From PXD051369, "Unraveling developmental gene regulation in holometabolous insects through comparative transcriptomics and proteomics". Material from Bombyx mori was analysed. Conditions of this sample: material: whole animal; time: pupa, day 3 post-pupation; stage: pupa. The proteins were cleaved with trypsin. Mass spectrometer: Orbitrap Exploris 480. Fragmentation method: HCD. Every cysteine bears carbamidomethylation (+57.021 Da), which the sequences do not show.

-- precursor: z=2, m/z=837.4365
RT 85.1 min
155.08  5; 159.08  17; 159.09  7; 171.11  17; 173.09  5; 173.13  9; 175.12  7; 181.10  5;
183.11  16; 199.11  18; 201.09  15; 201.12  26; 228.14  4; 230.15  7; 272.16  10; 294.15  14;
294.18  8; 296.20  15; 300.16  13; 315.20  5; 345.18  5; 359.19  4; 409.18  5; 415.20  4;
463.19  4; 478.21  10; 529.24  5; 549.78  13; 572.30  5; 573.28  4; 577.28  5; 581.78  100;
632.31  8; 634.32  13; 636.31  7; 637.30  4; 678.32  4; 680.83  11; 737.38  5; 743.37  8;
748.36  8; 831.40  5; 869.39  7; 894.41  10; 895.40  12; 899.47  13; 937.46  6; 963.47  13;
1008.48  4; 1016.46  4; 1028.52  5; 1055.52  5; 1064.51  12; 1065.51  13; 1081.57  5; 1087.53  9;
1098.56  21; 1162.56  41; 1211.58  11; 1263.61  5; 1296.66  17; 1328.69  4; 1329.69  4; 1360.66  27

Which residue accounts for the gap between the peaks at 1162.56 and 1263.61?
Peak-to-peak difference 101.05; matches threonine (T), residue mass 101.05.

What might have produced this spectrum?
VTIPTPGIM(+15.99)NPNEFK
How sure: confident

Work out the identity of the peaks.
155.08 internal PG, 171.11 internal GI, 173.13 a2, 181.10 internal PT-H2O, 183.11 b2-H2O, 199.11 internal PT, 201.12 b2, 294.18 y2, 296.20 b3-H2O, 415.20 internal PGIM(+15.99), 529.24 internal PGIM(+15.99)N, 549.78 y10-CH4SO++, 581.78 y10++, 632.31 y11++, 634.32 y5, 680.83 y12++, 737.38 y13++, 748.36 y6, 831.40 y7-CH4SO, 895.40 y7, 1008.48 y8, 1065.51 y9, 1098.56 y10-CH4SO, 1162.56 y10, 1263.61 y11, 1296.66 y12-CH4SO, 1360.66 y12

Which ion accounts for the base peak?
m/z 581.78 is assigned as y10++, that is, the last 10 residues (PGIMNPNEFK), charge 2+.

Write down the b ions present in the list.
b2.

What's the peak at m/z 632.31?
What appears at m/z 632.31 is y11++, namely the last 11 residues (TPGIMNPNEFK), charge 2+.